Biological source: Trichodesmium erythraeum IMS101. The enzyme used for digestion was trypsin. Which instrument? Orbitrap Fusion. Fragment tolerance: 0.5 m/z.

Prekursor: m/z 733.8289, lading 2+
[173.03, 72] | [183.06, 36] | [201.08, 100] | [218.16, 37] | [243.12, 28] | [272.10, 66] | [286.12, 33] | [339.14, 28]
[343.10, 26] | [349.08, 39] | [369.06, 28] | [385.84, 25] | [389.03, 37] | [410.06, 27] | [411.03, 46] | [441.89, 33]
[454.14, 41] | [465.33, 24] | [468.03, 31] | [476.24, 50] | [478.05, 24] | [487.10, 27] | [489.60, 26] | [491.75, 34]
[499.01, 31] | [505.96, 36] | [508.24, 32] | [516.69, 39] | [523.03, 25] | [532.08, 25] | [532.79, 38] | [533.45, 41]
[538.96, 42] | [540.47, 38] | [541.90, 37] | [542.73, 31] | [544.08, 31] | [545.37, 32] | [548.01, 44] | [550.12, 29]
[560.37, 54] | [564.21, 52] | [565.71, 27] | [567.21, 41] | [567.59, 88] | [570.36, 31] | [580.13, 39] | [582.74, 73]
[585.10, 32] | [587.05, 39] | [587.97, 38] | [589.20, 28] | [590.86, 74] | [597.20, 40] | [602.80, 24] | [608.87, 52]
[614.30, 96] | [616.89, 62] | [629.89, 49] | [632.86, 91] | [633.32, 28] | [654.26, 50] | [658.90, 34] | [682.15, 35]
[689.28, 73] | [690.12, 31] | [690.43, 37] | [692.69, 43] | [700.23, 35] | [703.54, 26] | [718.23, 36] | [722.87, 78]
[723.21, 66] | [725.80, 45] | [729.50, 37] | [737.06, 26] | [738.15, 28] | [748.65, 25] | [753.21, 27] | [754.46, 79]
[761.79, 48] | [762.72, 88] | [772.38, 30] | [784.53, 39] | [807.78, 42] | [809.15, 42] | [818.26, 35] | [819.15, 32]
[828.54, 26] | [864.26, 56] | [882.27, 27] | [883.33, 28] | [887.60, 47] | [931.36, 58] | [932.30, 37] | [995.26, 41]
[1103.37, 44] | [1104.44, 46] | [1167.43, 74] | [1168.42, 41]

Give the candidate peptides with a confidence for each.
EAVGDLEM[+15.9949]QEMAK [99%]

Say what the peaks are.
mz,ion
218.16,y2 +AK
349.08,y3 +M
478.05,y4 +E
753.21,y6 +M[+15.9949]Q
882.27,y7 +E
441.89,y7^2+
995.26,y8 +L
1167.43,y10 +GD
201.08,b2 +EA
339.14,b4-H2O
173.03,a2
272.10,a3
1168.42,y10 isotope

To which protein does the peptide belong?
Peptide chain release factor 1 (prfA, Q110D7), residues 72 to 84.

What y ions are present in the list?
y2, y3, y4, y6, y7, y8 and y10.